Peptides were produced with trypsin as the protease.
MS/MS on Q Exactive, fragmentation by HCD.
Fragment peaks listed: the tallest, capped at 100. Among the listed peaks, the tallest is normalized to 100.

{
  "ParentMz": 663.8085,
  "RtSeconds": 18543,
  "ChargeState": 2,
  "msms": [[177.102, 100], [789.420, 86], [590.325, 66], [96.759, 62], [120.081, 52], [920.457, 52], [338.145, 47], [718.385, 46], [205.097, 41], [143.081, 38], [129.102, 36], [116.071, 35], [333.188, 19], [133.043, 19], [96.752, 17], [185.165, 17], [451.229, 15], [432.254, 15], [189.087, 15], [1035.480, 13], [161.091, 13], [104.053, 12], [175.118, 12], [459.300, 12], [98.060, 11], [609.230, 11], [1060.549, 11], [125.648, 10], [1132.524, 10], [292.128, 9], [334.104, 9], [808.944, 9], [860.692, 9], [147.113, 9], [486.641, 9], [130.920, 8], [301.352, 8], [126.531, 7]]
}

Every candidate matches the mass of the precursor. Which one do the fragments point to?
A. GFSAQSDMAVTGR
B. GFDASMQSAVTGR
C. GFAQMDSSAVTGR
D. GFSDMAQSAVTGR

Best fit: D
In terms of matched b and y ions, the counts are 6 for A, 7 for B, 5 for C and 11 for D.

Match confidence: near certain
Assignments: y1 at 175.118, y3 at 333.188, y4 at 432.254, y6 at 590.325, y7 at 718.385, y8 at 789.420, y9 at 920.457, y10 at 1035.480, b2 at 205.097, b3 at 292.128, b6 at 609.230, a2 at 177.102, SDM internal at 334.104, imm. M at 104.053, imm. F at 120.081